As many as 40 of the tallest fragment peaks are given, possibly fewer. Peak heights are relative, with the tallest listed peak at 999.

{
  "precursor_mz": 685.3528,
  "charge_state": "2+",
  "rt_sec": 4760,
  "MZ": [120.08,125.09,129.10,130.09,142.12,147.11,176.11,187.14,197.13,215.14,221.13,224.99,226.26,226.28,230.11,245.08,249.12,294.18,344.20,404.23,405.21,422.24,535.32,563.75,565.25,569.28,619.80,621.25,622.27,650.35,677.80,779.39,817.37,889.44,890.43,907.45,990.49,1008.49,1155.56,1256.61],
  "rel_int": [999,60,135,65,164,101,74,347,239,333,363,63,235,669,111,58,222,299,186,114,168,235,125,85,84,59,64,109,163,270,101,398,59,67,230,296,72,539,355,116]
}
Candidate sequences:
#1 LTFTQEDIQFK	near certain
Modifications: none; Intensity explained: 79%; Bonds covered: 10 of 10; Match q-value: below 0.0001; Neutral mass: 1368.691 Da
Labelled peaks: y(1) (147.11) | y(2) (294.18) | y(3) (422.24) | y(4) (535.32) | y(5) (650.35) | y(6) (779.39) | y(7) (907.45) | y(8) (1008.49) | y(9) (1155.56) | y(10) (1256.61) | b(2) (215.14) | y(1)-H2O (129.10) | y(1)-NH3 (130.09) | y(3)-H2O (404.23) | y(3)-NH3 (405.21) | y(7)-H2O (889.44) | y(7)-NH3 (890.43) | y(8)-H2O (990.49) | y(9)-H2O^2 (569.28) | y(10)-H2O^2 (619.80) | b(2)-H2O (197.13) | b(3)-H2O (344.20) | b(7)-H2O (817.37) | a(2) (187.14) | int. TF-CO (221.13) | int. TQ (230.11) | int. ED (245.08) | int. TF (249.12) | imm(F) (120.08)

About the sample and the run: Organisms in this study: Synechocystis sp. PCC 6803 and Chlamydomonas reinhardtii. Protease: trypsin. The experiment used HCD for fragmentation.